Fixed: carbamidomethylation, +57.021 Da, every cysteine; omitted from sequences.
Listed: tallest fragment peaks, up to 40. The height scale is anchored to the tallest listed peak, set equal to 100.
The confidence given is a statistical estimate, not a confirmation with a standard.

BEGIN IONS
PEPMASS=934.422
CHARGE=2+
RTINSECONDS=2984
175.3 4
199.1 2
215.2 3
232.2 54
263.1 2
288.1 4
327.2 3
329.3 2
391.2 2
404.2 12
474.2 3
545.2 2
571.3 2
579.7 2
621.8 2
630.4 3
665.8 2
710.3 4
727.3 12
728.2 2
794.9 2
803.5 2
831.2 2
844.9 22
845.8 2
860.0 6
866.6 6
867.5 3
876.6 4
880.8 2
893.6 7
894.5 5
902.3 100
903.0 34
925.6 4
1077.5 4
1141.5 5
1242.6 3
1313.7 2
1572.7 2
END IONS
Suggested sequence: DM(ox)QFATFQRPPEGDGR
Confidence: very high
Close rivals: nothing close
Formula: C79H118N24O27S
Intensity explained: 31%
Bonds covered: 8 of 15
Precursor neutral mass: 1866.829 Da
Order not shown by the fragments: D1-M2, A5-T6, F7-R9, P10-E12, G13-D14
Peak identities:
175.3 y1
215.2 y2-17
232.2 y2
263.1 b2
391.2 b3
404.2 y4
579.7 y10^2+
665.8 y12^2+
727.3 y7
728.2 y7 M+1
803.5 y14^2+
925.6 precursor-18^2+
1242.6 y11-17
1313.7 y12-17

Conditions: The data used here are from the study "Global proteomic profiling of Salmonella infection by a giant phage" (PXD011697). Organism of origin: Salmonella phage SPN3US. Protease for the digest: trypsin. Acquired on Orbitrap Fusion Lumos. Fragment tolerance: 0.5 m/z.